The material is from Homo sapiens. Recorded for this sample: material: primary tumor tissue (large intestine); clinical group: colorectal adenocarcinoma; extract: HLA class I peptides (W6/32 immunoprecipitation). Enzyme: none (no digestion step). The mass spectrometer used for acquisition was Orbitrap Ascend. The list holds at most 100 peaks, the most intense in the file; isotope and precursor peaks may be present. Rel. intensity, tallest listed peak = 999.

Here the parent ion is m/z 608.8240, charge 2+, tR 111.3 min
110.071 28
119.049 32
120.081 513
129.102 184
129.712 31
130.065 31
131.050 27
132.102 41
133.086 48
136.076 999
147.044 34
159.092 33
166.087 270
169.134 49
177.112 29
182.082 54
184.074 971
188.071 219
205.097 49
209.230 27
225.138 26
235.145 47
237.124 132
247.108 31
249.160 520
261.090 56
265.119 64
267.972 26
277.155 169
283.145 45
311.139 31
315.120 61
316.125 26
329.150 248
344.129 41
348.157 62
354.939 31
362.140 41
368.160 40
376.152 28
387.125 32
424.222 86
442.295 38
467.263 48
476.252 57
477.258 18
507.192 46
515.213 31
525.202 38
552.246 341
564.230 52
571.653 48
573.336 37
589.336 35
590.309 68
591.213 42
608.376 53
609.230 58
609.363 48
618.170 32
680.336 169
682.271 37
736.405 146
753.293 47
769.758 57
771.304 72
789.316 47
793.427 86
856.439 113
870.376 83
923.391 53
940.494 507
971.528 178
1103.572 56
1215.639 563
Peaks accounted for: y1+ 205.10, y2+ 368.16, y4+ 552.25, y5+ 680.34, y6+ 793.43, y7+ 940.49, y8+ 1103.57, b2+ 277.16, b3+ 424.22, a2+ 249.16, internal-YF-CO 283.15, internal-YF 311.14, internal-PSY 348.16, internal-KPSY 476.25, immonium F 120.08, immonium Y 136.08, immonium W 159.09, internal-KPSY isotope 477.26
Peptide: LYFLKPSYW
Estimated probability: 99%
Other possibilities: none close
Modifications: none
Calculated mass: 1215.6328 Da
Explained intensity: 43%
Bonds covered: 7 of 8
Protein: Cholesterol transporter ABCA5 (ABCA5, Q8WWZ7)
Protein positions: 432-440
Measured neutral mass: 1215.633 Da